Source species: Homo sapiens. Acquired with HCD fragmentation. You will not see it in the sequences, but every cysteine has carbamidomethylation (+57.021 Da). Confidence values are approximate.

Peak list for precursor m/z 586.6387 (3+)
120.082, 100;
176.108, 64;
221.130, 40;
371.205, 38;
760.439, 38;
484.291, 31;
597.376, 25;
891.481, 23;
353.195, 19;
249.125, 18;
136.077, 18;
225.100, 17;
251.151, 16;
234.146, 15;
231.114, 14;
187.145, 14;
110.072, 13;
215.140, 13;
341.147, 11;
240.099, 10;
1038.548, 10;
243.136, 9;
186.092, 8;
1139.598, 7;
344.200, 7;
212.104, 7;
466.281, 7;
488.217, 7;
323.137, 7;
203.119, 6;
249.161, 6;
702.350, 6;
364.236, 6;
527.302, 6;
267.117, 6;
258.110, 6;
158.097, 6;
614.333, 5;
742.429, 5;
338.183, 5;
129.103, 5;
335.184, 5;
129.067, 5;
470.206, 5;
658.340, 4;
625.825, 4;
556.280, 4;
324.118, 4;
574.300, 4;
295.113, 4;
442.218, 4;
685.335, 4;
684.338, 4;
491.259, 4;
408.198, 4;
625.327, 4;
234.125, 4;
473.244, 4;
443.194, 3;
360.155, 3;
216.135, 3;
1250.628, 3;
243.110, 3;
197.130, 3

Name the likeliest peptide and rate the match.
FTIEQTFMYIIHSK
Reliability: 99%

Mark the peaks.
234.146 y2 | 371.205 y3 | 484.291 y4 | 597.376 y5 | 760.439 y6 | 891.481 y7 | 1038.548 y8 | 1139.598 y9 | 249.125 b2 | 129.103 y1-H2O | 216.135 y2-H2O | 353.195 y3-H2O | 466.281 y4-H2O | 742.429 y6-H2O | 1250.628 y10-NH3 | 625.327 y10-H2O++ | 625.825 y10-NH3++ | 231.114 b2-H2O | 344.200 b3-H2O | 473.244 b4-H2O | 702.350 b6-H2O | 221.130 a2 | 187.145 internal TI-CO | 197.130 internal TI-H2O | 215.140 internal TI | 225.100 internal HS | 240.099 internal EQ-H2O | 243.136 internal IE | 251.151 internal IH | 258.110 internal EQ | 267.117 internal MY-CO | 295.113 internal MY | 338.183 internal IHS | 364.236 internal IIH | 408.198 internal MYI | 527.302 internal YIIH | 110.072 imm(H) | 120.082 imm(F) | 136.077 imm(Y)

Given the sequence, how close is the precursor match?
The computed m/z is 586.6359; the error is therefore +4.8 ppm.

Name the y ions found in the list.
y2, y3, y4, y5, y6, y7, y8 and y9.

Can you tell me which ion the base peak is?
The peak at m/z 120.082 belongs to imm(F), i.e. the immonium ion of phenylalanine.

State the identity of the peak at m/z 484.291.
m/z 484.291, ion y4, the last 4 residues (IHSK), charge 1+.